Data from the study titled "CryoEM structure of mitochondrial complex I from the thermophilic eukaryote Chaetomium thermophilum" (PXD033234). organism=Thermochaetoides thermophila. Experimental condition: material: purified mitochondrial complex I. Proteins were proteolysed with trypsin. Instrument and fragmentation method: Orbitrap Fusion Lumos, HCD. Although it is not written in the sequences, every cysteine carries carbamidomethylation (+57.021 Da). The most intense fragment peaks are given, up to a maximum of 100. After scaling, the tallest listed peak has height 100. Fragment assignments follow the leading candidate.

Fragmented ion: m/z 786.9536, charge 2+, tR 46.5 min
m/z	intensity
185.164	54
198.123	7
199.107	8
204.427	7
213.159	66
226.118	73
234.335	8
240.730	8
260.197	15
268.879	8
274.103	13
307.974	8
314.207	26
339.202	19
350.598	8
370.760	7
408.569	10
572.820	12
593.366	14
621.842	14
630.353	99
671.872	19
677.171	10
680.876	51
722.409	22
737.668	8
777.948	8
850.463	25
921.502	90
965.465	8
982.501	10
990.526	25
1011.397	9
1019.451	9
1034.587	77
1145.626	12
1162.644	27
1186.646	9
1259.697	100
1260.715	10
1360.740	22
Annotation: y2 +LK (260.20), y5 +FSV (593.37), y6 +E (722.41), y7 +Q (850.46), y8 +A (921.50), y9 +I (1034.59), y10 +Q (1162.64), y11 +P (1259.70), y11^2 (630.35), y12 +T (1360.74), y12^2 (680.88), b2 +LV (213.16), b3 +T (314.21), y10-17 (1145.63), y10-18^2 (572.82), y11-17^2 (621.84), y12-18^2 (671.87), a2 (185.16), precursor-18^2 (777.95), int. PQ-28 (198.12), int. TP (199.11), int. PQ (226.12), int. PQI (339.20)
Proposed sequence: LVTPQIAQEFSVLK (near certain)
Modifications: none
Formula: C73H121N17O21
Calculated mass: 1571.8923 Da
Mass error: +0.2 ppm
Share of listed intensity explained: 83%
Source protein: Transmembrane GTPase-like protein (CTHT_0026580, G0S6K9)
Neutral mass: 1571.893 Da